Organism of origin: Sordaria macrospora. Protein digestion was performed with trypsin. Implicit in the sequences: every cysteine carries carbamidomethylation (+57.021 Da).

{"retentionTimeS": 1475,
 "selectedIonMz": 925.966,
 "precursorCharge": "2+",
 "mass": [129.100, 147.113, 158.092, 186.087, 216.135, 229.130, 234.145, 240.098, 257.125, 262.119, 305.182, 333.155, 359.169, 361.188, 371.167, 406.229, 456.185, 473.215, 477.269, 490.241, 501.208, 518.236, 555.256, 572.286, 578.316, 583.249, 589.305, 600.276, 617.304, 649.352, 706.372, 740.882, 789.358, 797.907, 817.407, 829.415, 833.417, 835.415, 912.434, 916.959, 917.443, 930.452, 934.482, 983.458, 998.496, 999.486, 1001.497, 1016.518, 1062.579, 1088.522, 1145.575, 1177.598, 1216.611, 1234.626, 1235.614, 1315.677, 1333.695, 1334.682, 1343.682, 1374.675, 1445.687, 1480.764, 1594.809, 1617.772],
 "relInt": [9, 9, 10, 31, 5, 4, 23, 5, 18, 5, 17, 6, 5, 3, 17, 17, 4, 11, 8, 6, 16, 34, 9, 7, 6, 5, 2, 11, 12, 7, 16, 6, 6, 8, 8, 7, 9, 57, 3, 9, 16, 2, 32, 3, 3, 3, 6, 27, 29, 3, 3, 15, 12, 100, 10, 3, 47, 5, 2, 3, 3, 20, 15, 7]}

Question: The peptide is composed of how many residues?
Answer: 19 residues.

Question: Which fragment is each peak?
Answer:
y1 +K: 147.11
y2 +S: 234.15
y3 +A: 305.18
y4 +T: 406.23
y5 +A: 477.27
y6 +T: 578.32
y7 +A: 649.35
y8 +G: 706.37
y9 +Q[+0.9840]: 835.42
y10 +V: 934.48
y11 +K: 1062.58
y12 +D: 1177.60
y12(2+): 589.31
y13 +G: 1234.63
y14 +V: 1333.70
y15 +F: 1480.76
y15(2+): 740.88
y16 +N: 1594.81
y16(2+): 797.91
y17(2+) +A: 833.42
b2 +NA: 186.09
b3 +A: 257.13
b4 +N: 371.17
b5 +F: 518.24
b6 +V: 617.30
b8 +GD: 789.36
b9 +K: 917.44
b10 +V: 1016.52
b14: 1374.68
b15 +A: 1445.69
b17 +TA: 1617.77
y1-H2O: 129.10
y2-H2O: 216.14
y9-H2O: 817.41
y13-H2O: 1216.61
y14-H2O: 1315.68
b3-NH3: 240.10
b5-NH3: 501.21
b6-NH3: 600.28
b10-H2O: 998.50
b10-NH3: 999.49
a2: 158.09
a3: 229.13
a5: 490.24
prec-H2O(2+): 916.96
internal NF: 262.12
internal ANF: 333.16
internal NFV: 361.19

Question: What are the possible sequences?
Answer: {"NAANFVGDKVQ[+0.9840]GATATASK": "99%"}

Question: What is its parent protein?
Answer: Glucose-repressible protein (SMACR_02601, A0A8S9A659), residues 6 to 24.